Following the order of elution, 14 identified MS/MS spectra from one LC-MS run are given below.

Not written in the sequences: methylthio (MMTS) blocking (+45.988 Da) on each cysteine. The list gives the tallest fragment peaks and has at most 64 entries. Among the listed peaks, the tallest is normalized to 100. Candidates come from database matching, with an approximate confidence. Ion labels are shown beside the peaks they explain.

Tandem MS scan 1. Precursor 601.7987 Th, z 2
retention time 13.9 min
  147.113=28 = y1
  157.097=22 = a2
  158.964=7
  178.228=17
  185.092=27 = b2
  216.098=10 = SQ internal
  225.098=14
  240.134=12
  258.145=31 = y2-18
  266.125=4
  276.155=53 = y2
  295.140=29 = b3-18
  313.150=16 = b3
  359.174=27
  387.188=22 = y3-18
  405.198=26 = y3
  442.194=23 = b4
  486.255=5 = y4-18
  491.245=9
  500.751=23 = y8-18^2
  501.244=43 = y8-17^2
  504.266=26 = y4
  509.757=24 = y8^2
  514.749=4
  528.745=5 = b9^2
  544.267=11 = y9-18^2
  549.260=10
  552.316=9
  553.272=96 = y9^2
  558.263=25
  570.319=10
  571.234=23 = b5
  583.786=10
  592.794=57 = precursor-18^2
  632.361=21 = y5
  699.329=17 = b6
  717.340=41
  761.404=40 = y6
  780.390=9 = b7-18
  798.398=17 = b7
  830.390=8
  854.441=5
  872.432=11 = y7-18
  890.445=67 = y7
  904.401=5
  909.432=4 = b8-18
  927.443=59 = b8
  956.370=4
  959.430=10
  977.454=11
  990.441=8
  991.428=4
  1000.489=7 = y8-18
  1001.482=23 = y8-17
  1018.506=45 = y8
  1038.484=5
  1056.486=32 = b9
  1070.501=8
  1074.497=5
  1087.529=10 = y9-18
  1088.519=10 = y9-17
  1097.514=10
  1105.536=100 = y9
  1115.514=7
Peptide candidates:
  PSQEEKVEEK (confident)
Modifications: none
Mass error: +0.2 ppm
Explained intensity: 79%
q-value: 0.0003

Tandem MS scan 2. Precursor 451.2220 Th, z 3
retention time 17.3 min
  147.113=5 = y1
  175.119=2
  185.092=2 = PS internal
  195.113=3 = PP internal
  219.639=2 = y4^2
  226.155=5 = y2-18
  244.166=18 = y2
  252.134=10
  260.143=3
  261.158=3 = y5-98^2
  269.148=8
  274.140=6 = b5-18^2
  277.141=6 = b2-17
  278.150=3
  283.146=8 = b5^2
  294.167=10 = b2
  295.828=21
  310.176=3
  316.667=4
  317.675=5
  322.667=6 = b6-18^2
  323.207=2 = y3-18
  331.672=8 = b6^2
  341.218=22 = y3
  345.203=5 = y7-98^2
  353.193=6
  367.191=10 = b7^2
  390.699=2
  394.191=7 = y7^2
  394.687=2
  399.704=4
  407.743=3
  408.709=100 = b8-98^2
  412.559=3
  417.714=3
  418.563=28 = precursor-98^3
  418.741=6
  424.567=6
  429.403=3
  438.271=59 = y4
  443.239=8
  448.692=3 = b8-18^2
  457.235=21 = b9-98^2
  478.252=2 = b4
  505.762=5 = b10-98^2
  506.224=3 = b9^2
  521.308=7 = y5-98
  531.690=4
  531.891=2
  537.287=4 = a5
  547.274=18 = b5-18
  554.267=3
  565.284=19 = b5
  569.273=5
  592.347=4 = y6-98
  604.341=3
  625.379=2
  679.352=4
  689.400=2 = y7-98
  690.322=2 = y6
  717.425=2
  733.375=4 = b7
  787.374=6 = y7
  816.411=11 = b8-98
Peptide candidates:
  HRPSSPAT[+79.9663]PPPK (confident)
Modifications: phosphorylation on T8
Mass error: -0.3 ppm
Explained intensity: 77%
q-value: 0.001

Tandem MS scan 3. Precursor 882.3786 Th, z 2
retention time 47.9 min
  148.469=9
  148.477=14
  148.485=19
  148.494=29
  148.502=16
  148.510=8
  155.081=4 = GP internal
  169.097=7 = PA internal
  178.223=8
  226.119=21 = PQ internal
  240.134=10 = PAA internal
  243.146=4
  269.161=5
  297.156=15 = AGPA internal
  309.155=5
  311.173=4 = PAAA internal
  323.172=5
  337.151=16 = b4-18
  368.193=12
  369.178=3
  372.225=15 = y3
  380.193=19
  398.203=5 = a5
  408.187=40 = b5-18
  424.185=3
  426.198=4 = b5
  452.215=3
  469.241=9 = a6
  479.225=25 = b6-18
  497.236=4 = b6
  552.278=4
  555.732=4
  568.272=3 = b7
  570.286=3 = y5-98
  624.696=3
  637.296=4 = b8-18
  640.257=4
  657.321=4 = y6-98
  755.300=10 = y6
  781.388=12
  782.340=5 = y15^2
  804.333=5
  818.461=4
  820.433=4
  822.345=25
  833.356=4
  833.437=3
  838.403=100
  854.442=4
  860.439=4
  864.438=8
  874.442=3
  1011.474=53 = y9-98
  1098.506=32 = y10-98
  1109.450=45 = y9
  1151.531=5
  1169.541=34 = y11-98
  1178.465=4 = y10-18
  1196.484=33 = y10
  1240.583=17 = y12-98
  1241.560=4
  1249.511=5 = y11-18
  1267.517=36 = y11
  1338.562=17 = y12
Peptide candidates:
  EAGPAAASPQESES[+79.9663]PQK (fairly confident)
  EAGPAAASPQES[+79.9663]ESPQK (doubtful)
The doubt is over which residue is modified.
Modifications: phosphorylation on S14
Mass error: +0.9 ppm
Explained intensity: 57%
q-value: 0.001

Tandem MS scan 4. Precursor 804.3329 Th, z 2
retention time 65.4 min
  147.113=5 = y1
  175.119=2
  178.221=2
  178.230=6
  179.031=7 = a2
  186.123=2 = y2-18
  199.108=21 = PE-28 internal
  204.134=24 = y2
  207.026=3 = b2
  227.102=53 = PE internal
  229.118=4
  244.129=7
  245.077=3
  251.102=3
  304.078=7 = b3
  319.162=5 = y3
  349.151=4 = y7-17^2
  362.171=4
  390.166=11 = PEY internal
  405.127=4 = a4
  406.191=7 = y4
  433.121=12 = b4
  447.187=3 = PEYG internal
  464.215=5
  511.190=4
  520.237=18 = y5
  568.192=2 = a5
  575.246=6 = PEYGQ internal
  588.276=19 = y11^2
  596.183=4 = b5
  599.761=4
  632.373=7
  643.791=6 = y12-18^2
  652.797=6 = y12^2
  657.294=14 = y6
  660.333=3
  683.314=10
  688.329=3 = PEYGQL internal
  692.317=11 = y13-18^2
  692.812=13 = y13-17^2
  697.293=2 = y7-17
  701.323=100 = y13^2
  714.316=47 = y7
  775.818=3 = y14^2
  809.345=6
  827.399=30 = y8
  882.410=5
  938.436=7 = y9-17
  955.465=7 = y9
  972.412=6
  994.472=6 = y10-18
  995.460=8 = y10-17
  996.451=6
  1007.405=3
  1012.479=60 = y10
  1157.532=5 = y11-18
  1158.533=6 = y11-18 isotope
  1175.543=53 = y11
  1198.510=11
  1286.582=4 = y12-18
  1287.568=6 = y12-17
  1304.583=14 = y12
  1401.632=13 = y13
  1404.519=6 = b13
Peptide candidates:
  GCPEYGQLGHNSDGK (confident)
Modifications: only the fixed ones
Mass error: +0.5 ppm
Explained intensity: 86%
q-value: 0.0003
Cleavage: one end was not made by the enzyme

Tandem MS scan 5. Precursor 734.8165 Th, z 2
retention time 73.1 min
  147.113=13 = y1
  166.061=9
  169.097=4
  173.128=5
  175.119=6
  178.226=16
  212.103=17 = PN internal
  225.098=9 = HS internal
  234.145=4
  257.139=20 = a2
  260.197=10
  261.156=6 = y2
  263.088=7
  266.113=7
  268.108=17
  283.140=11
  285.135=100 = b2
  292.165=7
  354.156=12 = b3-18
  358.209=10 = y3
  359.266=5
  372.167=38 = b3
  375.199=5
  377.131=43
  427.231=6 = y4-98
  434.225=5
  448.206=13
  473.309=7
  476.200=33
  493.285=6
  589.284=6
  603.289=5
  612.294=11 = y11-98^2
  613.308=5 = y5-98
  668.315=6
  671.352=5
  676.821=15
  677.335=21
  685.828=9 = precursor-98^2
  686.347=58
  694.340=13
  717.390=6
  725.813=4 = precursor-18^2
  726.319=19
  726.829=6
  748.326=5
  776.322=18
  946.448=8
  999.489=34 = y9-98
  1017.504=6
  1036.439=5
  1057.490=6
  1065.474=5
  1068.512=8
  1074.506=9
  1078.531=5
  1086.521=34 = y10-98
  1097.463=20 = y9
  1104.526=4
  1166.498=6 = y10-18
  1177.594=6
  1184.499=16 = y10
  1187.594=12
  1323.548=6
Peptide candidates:
  FHSPSTTWS[+79.9663]PNK (fairly confident)
Modifications: phosphorylation on S9
Mass error: +0.0 ppm
Explained intensity: 43%
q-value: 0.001

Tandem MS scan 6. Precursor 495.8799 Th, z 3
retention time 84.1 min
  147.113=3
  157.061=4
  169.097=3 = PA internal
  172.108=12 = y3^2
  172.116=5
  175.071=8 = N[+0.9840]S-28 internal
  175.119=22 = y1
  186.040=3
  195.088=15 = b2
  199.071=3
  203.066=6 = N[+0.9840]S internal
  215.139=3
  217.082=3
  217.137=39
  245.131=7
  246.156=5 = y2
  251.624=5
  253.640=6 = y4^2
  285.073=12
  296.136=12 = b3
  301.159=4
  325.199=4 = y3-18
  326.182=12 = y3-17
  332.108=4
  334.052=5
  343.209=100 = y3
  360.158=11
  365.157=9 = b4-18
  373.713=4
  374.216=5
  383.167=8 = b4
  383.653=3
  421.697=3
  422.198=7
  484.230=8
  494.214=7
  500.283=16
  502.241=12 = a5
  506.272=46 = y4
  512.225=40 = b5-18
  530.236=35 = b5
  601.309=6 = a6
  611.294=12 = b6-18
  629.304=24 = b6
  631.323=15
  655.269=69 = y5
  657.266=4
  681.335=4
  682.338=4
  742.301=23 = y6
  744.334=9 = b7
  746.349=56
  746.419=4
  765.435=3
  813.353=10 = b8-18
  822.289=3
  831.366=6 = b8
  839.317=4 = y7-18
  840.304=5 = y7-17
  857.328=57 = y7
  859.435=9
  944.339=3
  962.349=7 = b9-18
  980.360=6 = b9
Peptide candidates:
  GHTSFVN[+0.9840]SCYPAR (confident)
Modifications: deamidation on N7
Mass error: +0.1 ppm
Explained intensity: 69%
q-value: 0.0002

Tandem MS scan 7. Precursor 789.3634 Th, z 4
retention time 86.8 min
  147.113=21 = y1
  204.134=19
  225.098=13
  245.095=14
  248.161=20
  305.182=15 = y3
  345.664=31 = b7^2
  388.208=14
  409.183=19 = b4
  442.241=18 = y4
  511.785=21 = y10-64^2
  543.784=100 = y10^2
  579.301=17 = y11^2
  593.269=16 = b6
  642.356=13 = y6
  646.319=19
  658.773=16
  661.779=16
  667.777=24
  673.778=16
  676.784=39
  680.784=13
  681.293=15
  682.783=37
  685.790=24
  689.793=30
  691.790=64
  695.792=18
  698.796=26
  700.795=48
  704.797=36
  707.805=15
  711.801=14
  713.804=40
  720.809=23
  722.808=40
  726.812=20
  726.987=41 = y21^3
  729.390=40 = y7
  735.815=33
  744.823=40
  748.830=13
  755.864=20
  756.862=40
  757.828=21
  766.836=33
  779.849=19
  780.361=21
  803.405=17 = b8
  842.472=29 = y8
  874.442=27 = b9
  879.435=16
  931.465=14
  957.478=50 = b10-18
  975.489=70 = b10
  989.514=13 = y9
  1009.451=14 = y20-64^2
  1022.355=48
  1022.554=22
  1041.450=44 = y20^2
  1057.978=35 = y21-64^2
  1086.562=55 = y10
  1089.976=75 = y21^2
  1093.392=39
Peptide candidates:
  SPHSPSPIATPPSQSSSCSDAPM[+15.9949]LSTVHSAK at M+1 (fairly confident)
  SPHSPSPIATPPSQSSSCSDAP[+15.9949]MLSTVHSAK at M+1 (doubtful)
The doubt is over which residue is modified.
Modifications: oxidation on M23
Explained intensity: 43%
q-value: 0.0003

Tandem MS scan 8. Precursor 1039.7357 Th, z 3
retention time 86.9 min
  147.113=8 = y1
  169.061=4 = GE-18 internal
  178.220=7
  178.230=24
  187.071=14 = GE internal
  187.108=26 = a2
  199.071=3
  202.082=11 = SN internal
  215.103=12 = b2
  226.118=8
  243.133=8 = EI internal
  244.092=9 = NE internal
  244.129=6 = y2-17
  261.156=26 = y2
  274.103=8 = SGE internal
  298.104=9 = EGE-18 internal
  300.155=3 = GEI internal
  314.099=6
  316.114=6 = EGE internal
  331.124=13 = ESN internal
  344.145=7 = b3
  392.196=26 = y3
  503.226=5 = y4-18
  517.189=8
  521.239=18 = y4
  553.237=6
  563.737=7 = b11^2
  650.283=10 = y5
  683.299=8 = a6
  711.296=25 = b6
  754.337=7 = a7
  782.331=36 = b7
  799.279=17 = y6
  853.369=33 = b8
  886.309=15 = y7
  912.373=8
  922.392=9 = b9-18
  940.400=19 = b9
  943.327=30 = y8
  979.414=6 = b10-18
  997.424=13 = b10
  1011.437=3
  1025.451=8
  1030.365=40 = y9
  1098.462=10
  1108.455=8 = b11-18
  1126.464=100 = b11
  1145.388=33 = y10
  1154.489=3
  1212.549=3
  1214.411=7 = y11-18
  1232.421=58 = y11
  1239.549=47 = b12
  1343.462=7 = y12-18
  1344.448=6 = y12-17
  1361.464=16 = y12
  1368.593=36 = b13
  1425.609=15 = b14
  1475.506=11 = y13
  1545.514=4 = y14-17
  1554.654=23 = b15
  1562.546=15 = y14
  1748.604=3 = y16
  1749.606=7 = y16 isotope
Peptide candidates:
  DVETEHAASGEIEGESNESDSGSCEEMNK at M+1 (confident)
Modifications: only the fixed ones
Explained intensity: 90%
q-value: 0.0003

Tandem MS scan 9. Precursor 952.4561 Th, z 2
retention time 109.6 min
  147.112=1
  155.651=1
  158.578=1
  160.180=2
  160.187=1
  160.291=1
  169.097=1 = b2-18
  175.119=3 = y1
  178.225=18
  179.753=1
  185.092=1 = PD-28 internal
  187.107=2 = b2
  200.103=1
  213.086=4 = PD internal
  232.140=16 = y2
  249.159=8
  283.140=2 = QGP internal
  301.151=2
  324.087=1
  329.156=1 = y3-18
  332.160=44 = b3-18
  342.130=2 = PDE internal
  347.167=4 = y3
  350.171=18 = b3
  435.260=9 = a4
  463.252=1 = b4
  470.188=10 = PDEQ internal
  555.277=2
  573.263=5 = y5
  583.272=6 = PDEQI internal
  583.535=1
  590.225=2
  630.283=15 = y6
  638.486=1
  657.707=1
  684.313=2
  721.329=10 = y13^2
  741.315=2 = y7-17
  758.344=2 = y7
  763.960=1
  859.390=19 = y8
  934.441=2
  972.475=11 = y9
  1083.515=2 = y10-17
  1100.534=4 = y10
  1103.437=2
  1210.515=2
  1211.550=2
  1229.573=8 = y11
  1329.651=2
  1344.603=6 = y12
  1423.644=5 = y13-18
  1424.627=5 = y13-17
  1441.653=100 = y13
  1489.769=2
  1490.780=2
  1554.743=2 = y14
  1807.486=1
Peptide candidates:
  VSYIPDEQITQGPEN[+0.9840]GR (confident)
Modifications: deamidation on N15
Mass error: +0.9 ppm
Explained intensity: 83%
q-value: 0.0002

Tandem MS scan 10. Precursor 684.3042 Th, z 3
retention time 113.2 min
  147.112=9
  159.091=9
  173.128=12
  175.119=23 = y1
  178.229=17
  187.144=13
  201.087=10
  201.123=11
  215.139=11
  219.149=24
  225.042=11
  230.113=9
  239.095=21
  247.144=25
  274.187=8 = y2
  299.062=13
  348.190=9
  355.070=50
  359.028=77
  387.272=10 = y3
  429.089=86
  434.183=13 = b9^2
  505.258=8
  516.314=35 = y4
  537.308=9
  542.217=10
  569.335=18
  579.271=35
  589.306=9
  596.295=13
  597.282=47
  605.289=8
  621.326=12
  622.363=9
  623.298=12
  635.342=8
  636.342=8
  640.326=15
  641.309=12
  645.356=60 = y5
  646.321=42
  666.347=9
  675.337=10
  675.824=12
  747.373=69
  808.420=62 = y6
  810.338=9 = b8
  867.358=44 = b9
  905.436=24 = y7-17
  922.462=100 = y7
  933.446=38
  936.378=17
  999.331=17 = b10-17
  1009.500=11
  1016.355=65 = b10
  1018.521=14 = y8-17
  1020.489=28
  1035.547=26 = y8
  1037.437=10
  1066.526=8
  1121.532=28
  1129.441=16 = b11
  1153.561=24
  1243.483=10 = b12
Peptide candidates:
  VAGHEDSNGCINYEELVR (confident)
Modifications: only the fixed ones
Mass error: +1.1 ppm
Explained intensity: 36%
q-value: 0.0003
Cleavage: one end was not made by the enzyme

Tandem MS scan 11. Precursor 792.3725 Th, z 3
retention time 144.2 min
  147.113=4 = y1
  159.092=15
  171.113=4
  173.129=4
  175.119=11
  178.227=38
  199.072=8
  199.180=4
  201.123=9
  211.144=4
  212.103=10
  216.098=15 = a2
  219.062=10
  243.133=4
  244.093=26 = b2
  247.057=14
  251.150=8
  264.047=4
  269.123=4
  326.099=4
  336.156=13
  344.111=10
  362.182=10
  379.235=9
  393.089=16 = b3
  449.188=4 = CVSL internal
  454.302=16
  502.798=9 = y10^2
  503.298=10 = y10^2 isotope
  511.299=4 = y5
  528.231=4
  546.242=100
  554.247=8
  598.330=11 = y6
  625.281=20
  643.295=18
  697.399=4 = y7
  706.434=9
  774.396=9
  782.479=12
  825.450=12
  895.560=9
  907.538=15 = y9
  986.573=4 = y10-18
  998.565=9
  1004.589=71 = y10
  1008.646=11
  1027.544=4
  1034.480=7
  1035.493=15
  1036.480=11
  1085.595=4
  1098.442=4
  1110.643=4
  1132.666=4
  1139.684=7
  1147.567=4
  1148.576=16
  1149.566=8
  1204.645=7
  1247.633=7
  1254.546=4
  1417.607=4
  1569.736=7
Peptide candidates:
  NECVSLINCSSQPPLVSHGIGK at M+1 (fairly confident)
Modifications: only the fixed ones
Explained intensity: 26%
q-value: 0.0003

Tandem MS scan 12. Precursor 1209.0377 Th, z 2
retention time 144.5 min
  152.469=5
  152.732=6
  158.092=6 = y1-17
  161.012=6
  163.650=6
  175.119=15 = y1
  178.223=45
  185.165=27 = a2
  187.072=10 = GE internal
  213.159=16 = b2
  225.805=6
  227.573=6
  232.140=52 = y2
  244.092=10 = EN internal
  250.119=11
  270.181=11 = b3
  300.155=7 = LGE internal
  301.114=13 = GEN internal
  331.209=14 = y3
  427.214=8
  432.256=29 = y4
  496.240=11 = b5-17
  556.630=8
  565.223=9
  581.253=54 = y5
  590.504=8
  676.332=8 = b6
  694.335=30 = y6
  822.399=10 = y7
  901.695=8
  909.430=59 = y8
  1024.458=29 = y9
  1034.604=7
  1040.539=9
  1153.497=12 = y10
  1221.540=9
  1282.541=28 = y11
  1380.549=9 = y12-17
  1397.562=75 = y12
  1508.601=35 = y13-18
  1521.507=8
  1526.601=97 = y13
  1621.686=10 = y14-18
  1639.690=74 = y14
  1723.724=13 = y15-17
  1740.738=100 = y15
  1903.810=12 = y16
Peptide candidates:
  VLGENYTLEDEEDSQICTVGR at M+1 (confident)
Modifications: only the fixed ones
Explained intensity: 84%
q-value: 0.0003

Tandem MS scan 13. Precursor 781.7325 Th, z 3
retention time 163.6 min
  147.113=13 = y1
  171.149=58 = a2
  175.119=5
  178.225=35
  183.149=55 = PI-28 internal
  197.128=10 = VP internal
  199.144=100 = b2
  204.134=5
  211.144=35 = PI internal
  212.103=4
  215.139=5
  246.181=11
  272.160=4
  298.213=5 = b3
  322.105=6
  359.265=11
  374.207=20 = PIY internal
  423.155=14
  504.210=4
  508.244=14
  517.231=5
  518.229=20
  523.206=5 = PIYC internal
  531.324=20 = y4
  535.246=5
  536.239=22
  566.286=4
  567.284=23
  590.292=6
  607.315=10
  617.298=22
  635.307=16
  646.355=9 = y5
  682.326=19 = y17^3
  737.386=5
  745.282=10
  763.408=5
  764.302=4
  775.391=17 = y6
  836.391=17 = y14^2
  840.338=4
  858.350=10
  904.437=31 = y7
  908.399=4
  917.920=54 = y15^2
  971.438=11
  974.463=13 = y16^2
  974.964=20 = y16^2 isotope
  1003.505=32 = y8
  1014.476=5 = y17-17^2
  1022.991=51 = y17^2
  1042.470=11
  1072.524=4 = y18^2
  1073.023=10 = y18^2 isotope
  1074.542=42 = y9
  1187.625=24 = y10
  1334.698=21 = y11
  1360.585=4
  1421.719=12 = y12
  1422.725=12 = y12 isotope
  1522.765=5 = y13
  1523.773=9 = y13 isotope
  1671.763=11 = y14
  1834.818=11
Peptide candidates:
  VVVPIYCTSFLAVEEDKQQK at M+1 (confident)
Modifications: only the fixed ones
Explained intensity: 69%
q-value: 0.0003

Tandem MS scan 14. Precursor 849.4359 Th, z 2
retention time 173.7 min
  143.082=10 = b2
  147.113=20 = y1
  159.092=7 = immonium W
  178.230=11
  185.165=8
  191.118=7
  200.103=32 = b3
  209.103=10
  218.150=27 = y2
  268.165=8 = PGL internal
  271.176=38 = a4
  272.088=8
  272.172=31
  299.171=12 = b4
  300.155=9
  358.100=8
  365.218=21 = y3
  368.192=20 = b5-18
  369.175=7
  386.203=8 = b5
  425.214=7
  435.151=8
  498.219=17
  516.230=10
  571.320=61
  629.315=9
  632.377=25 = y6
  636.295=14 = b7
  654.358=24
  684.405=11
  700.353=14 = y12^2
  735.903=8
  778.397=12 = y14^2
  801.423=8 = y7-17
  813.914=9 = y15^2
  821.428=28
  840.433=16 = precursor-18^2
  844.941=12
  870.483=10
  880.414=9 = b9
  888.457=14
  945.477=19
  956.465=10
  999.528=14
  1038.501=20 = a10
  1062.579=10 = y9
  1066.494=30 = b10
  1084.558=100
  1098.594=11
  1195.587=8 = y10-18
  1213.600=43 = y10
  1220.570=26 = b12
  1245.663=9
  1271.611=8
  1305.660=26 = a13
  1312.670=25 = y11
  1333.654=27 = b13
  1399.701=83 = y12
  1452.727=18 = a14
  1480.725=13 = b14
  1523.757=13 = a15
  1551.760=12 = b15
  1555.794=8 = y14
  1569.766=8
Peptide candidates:
  AAGVSVEPFWPGLFAK with a sodium ion in place of a proton (+21.982 Da); the site is not settled (fairly confident)

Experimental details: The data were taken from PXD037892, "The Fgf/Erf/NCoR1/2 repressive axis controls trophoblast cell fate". This sample is of Mus musculus origin. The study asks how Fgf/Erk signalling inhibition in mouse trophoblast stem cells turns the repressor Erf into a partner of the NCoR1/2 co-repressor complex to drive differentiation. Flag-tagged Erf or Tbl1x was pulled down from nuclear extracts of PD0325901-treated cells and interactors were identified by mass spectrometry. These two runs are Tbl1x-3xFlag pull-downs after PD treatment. Conditions of this sample: strain: TSGFP trophoblast stem cell line; material: trophoblast stem cells; genotype: Tbl1x-3xFlag overexpression; treatment: PD0325901; dose: 3 µM; extract: anti-FLAG co-immunoprecipitation of nuclear extract, on-bead digest; method: Orbitrap Fusion Lumos. Proteolysis was carried out with trypsin. Frag. method: HCD.